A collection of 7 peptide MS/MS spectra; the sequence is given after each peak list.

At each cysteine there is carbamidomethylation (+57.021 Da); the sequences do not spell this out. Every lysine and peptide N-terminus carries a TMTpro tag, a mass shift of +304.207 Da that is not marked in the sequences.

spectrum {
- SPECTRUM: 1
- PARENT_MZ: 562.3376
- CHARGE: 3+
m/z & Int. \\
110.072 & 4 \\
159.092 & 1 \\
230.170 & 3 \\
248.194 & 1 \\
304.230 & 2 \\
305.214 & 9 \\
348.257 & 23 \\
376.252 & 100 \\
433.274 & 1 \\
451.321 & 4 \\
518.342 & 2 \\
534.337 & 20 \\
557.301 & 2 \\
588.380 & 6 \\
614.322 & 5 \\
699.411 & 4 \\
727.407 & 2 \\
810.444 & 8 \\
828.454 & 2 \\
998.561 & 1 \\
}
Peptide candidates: {"HDGITVAVHK": 0.99}
Formula: C63[13C]14H127N17[15N]4O20
Assignments: y1 at 451.321, y2 at 588.380, b2 at 557.301, b3 at 614.322, b4 at 727.407, b5 at 828.454, b7 at 998.561, b5-H2O at 810.444, a4 at 699.411, immonium H at 110.072, intact tag at 305.214

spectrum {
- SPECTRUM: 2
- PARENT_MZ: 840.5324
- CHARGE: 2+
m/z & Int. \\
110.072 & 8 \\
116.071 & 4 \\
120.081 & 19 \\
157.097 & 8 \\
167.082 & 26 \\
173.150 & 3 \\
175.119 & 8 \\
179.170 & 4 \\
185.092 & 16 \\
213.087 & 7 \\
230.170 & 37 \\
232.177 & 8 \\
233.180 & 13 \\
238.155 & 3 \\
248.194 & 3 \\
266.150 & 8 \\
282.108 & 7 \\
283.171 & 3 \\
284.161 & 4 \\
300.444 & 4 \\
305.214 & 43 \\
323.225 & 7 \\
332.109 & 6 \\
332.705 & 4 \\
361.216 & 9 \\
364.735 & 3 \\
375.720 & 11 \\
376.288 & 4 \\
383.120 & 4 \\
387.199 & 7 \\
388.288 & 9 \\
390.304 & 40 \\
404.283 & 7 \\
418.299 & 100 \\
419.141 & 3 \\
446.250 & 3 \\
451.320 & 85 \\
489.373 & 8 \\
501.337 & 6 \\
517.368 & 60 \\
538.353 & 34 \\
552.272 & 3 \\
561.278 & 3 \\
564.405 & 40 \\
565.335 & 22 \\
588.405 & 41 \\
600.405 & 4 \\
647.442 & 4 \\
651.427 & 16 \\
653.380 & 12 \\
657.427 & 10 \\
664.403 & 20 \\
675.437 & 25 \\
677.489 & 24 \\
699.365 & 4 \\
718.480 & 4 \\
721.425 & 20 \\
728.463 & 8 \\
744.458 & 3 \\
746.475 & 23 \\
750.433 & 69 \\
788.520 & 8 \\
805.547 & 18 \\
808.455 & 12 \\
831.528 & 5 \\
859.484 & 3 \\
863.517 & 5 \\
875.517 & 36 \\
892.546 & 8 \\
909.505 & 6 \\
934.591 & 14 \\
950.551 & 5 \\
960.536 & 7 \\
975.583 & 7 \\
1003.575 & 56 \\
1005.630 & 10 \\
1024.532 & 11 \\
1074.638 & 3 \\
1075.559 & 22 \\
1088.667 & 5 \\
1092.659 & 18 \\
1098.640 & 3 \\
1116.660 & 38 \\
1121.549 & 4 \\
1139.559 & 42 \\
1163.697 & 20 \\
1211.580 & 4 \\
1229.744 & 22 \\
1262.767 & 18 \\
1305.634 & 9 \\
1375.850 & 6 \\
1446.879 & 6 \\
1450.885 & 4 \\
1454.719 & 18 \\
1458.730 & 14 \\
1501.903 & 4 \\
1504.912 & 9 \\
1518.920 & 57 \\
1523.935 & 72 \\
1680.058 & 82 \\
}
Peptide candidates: {"LVASAEQLLK": 0.99}
Formula: C64[13C]14H136N14[15N]4O21
Assignments: y1 at 451.320, y2 at 564.405, y3 at 677.489, y4 at 805.547, y5 at 934.591, y6 at 1005.630, y7 at 1092.659, y8 at 1163.697, y9 at 1262.767, b1 at 418.299, b2 at 517.368, b3 at 588.405, b4 at 675.437, b5 at 746.475, b6 at 875.517, b7 at 1003.575, b8 at 1116.660, b9 at 1229.744, y4-NH3 at 788.520, b4-H2O at 657.427, b5-H2O at 728.463, b8-H2O at 1098.640, a1 at 390.304, a2 at 489.373, a4 at 647.442, a5 at 718.480, a7 at 975.583, a8 at 1088.667, parent-H2O 2+ at 831.528, parent at 1680.058, intact tag at 305.214

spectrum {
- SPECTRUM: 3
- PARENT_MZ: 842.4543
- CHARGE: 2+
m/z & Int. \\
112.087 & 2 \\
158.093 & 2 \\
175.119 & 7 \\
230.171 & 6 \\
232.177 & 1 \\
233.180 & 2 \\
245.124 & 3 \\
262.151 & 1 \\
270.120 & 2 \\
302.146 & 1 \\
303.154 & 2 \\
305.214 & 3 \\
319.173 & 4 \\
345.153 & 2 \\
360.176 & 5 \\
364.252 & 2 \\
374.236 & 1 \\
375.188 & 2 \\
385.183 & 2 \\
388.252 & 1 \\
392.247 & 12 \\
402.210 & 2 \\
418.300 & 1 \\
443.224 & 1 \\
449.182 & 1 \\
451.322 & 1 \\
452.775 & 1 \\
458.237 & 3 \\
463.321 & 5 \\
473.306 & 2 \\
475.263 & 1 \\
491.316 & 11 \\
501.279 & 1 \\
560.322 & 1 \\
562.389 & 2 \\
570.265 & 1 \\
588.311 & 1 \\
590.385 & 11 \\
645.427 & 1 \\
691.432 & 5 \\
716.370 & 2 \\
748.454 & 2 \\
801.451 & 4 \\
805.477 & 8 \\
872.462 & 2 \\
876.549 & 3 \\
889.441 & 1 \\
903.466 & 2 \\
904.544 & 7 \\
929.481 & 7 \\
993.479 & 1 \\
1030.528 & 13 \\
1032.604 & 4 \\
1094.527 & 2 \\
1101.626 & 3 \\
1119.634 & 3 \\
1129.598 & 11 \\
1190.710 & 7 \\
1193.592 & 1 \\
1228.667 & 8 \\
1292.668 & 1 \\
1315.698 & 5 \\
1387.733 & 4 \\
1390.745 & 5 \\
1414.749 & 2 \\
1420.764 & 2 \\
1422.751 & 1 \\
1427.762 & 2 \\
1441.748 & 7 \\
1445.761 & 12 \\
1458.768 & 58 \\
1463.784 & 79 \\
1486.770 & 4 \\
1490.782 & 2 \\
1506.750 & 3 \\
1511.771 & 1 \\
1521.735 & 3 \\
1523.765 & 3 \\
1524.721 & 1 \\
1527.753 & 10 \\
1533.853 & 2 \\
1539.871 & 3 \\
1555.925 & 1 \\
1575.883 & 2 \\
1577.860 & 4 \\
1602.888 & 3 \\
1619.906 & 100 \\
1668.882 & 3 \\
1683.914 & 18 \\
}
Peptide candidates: {"SVVTGGVQSVM[+15.9949]GSR": 0.99}
Formula: C63[13C]7H123N19[15N]2O24S
Assignments: y1 at 175.119, y2 at 262.151, y3 at 319.173, y10 at 993.479, y11 at 1094.527, y12 at 1193.592, y13 at 1292.668, b1 at 392.247, b2 at 491.316, b3 at 590.385, b4 at 691.432, b5 at 748.454, b6 at 805.477, b7 at 904.544, b8 at 1032.604, b9 at 1119.634, b12 at 1422.751, y1-NH3 at 158.093, y2-NH3 at 245.124, y3-NH3 at 302.146, y4-CH4SO at 402.210, y4-NH3 at 449.182, y5-CH4SO at 501.279, y6-CH4SO at 588.311, y7-CH4SO at 716.370, y9-CH4SO at 872.462, y10-CH4SO at 929.481, y11-CH4SO at 1030.528, y12-CH4SO at 1129.598, y13-CH4SO at 1228.667, b2-H2O at 473.306, b9-H2O at 1101.626, a1 at 364.252, a2 at 463.321, a3 at 562.389, a7 at 876.549, parent at 1683.914, immonium R-NH3 at 112.087, intact tag at 305.214

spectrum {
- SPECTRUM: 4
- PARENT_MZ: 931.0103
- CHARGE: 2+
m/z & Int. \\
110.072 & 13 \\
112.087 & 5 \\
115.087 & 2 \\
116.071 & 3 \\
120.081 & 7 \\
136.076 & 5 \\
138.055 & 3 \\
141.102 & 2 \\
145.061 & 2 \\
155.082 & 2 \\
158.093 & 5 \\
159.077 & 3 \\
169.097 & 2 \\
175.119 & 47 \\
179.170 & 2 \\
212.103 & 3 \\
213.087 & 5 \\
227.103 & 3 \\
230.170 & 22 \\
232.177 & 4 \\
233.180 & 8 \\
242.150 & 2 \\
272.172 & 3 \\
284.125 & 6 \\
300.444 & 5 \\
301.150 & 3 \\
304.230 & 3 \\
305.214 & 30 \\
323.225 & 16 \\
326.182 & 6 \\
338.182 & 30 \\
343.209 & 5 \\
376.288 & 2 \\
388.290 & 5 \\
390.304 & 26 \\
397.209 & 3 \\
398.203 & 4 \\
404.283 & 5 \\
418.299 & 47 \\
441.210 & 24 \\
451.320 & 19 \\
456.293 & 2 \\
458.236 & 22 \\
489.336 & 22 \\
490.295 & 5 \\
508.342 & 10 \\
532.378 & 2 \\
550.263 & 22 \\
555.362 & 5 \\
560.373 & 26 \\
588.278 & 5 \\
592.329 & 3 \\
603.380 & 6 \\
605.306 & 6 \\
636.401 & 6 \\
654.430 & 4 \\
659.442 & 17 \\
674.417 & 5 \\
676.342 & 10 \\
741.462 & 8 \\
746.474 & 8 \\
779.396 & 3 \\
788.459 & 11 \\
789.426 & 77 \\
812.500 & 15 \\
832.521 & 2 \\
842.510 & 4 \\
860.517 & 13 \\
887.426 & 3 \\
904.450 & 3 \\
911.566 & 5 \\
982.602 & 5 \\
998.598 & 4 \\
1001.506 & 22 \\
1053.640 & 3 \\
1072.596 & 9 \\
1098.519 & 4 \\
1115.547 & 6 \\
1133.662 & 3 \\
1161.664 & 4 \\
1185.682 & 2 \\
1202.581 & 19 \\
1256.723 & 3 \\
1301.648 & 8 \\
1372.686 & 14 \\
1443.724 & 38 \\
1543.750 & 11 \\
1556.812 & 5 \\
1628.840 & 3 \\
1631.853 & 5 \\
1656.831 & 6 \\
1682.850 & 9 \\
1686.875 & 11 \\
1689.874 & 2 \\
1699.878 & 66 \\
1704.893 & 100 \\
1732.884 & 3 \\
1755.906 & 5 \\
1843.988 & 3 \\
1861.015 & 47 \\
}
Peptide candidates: {"IAAVSNPDIAFPGER": 0.99}
Formula: C77[13C]7H134N20[15N]2O25
Assignments: y1 at 175.119, y4 at 458.236, y5 at 605.306, y6 at 676.342, y7 at 789.426, y8 at 904.450, y9 at 1001.506, y10 at 1115.547, y11 at 1202.581, y12 at 1301.648, y13 at 1372.686, y14 at 1443.724, b1 at 418.299, b2 at 489.336, b3 at 560.373, b4 at 659.442, b5 at 746.474, b6 at 860.517, b8 at 1072.596, b9 at 1185.682, b10 at 1256.723, y1-NH3 at 158.093, y4-NH3 at 441.210, y5-NH3 at 588.278, y8-NH3 at 887.426, y10-NH3 at 1098.519, b6-H2O at 842.510, a1 at 390.304, a3 at 532.378, a6 at 832.521, parent at 1861.015, int PG at 155.082, int NP at 212.103, int PD at 213.087, int AAV at 242.150, int PGE at 284.125, int VSN at 301.150, int PDIA at 397.209, int VSNP at 398.203, immonium R-NH3 at 112.087, immonium F at 120.081, intact tag at 305.214

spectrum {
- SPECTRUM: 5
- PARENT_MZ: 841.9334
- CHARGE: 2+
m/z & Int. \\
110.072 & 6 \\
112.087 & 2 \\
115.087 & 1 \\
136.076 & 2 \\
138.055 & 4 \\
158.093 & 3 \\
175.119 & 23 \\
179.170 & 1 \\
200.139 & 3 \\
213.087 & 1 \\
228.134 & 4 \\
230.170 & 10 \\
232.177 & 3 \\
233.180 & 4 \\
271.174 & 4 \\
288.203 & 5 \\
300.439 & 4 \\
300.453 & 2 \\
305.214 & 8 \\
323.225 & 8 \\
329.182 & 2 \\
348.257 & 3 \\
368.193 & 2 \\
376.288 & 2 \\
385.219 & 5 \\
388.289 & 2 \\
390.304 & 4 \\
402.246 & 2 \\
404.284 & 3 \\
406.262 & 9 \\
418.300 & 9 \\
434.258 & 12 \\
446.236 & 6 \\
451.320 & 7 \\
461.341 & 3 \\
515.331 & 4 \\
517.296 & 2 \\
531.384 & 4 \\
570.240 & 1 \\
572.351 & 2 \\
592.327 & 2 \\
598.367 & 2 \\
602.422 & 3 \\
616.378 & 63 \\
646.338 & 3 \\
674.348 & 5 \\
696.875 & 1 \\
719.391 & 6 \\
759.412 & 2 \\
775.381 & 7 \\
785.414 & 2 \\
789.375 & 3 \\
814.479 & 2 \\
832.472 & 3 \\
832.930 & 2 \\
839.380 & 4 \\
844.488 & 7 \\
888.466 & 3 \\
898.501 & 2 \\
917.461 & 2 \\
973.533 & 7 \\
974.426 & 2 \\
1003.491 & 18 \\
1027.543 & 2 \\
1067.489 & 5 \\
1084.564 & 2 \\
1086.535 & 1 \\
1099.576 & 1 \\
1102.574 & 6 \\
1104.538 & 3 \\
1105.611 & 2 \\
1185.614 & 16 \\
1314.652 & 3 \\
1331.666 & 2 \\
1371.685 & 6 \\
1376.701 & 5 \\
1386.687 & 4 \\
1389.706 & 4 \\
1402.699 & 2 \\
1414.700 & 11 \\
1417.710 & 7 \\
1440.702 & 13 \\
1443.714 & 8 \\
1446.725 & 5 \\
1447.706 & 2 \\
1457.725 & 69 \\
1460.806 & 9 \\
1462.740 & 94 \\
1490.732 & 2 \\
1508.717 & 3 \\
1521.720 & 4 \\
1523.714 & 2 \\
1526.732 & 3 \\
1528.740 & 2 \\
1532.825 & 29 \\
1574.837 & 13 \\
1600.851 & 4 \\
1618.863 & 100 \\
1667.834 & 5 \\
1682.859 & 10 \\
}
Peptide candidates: {"EM[+15.9949]EELDTLNIR": 0.99}
Formula: C64[13C]7H120N16[15N]2O26S
Assignments: y1 at 175.119, y2 at 288.203, y3 at 402.246, y4 at 515.331, y5 at 616.378, y7 at 844.488, y8 at 973.533, y9 at 1102.574, b1 at 434.258, b4 at 839.380, b6 at 1067.489, y1-NH3 at 158.093, y2-NH3 at 271.174, y3-NH3 at 385.219, y5-H2O at 598.367, y9-H2O at 1084.564, y10-CH4SO at 1185.614, b2-CH4SO at 517.296, b3-CH4SO at 646.338, b4-CH4SO at 775.381, b5-CH4SO at 888.466, b6-CH4SO at 1003.491, b7-CH4SO at 1104.538, b9-CH4SO at 1331.666, b10-H2O at 1490.732, a1 at 406.262, parent-H2O 2+ at 832.930, parent at 1682.859, int TLN at 329.182, immonium R-NH3 at 112.087, intact tag at 305.214

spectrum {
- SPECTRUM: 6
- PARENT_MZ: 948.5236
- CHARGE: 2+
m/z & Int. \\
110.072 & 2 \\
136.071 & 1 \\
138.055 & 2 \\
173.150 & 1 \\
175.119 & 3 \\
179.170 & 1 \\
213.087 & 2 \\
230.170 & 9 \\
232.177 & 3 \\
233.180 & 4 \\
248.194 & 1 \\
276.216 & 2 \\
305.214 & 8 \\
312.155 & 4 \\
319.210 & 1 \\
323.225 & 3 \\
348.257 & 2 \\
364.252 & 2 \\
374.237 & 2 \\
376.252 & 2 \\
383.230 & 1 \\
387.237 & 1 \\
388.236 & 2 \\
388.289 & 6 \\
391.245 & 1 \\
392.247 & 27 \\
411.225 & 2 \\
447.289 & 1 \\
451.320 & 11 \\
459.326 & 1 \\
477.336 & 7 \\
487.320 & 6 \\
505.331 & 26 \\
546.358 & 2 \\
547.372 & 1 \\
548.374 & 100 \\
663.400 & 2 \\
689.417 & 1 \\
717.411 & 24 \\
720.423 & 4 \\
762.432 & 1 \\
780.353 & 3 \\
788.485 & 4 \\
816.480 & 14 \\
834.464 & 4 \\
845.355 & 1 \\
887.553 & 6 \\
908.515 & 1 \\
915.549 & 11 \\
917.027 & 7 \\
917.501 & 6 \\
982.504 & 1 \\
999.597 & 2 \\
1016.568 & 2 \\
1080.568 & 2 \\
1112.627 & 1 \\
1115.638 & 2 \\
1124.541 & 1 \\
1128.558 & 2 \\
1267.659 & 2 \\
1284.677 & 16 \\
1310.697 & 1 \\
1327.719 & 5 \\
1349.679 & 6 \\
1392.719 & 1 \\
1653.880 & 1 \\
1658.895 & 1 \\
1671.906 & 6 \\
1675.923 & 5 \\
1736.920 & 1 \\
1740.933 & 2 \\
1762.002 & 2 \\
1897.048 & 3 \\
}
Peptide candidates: {"SLPDVVM[+15.9949]NGDPK": 0.99}
Formula: C70[13C]14H140N16[15N]4O26S
Assignments: y1 at 451.320, y2 at 548.374, y3 at 663.400, y4 at 720.423, y5 at 834.464, y7 at 1080.568, b1 at 392.247, b2 at 505.331, b4 at 717.411, b5 at 816.480, b6 at 915.549, y6-CH4SO at 917.501, y7-CH4SO at 1016.568, y8-CH4SO at 1115.638, y10-CH4SO at 1327.719, b2-H2O at 487.320, b8-CH4SO at 1112.627, b10-CH4SO at 1284.677, a1 at 364.252, a2 at 477.336, a4 at 689.417, a5 at 788.485, a6 at 887.553, int PD at 213.087, int PDV at 312.155, int PDVV at 411.225, intact tag at 305.214

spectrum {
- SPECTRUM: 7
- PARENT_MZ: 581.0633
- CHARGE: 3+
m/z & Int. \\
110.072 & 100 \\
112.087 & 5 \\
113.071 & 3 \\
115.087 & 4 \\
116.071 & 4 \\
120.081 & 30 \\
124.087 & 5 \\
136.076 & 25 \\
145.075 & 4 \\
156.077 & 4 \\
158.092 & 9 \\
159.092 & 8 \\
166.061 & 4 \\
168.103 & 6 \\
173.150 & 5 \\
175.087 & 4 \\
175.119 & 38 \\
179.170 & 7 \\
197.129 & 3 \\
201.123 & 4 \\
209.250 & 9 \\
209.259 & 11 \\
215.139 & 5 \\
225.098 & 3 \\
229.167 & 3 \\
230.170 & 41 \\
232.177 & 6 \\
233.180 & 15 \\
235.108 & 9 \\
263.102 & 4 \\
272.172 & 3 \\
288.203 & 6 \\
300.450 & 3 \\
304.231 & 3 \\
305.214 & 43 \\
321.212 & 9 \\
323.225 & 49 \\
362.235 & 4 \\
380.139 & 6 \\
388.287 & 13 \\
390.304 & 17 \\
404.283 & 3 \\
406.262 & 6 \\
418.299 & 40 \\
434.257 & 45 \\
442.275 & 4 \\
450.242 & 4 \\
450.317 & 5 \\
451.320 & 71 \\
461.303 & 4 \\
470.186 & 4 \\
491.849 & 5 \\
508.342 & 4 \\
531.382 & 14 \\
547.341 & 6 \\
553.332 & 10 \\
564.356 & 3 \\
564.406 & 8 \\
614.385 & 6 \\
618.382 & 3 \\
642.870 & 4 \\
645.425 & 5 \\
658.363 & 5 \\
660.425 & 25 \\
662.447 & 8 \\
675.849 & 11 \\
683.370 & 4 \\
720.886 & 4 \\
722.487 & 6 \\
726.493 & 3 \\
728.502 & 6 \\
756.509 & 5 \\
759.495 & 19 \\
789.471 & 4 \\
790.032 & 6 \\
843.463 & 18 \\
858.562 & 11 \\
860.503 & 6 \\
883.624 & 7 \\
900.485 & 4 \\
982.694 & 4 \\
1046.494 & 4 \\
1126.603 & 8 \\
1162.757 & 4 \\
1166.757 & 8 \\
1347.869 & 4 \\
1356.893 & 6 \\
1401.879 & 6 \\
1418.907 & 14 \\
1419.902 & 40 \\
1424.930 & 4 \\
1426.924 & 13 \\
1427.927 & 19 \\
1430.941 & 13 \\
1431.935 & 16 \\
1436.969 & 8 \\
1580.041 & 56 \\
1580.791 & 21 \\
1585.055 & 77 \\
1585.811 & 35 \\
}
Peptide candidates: {"LIEVVKK": 0.99}
Formula: C63[13C]21H148N12[15N]6O19
Assignments: y1 at 451.320, y2 at 883.624, y3 at 982.694, y3 2+ at 491.849, y6 2+ at 662.447, b1 at 418.299, b2 at 531.382, b3 at 660.425, b4 at 759.495, b5 at 858.562, a1 at 390.304, intact tag at 305.214

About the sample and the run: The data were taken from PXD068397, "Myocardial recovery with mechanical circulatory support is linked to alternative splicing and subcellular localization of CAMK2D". Organism of origin: Homo sapiens. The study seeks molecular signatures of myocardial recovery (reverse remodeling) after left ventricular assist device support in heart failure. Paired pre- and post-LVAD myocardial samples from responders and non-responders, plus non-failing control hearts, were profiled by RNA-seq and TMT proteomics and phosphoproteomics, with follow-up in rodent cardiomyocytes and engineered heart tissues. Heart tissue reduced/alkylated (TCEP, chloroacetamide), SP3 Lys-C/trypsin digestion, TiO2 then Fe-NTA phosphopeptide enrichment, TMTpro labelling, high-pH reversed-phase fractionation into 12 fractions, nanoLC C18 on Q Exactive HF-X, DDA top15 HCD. Cleaved with trypsin. Acquisition was done on Q Exactive HF-X. Fragment peaks have been charge-reduced to 1+ wherever their charge could be determined.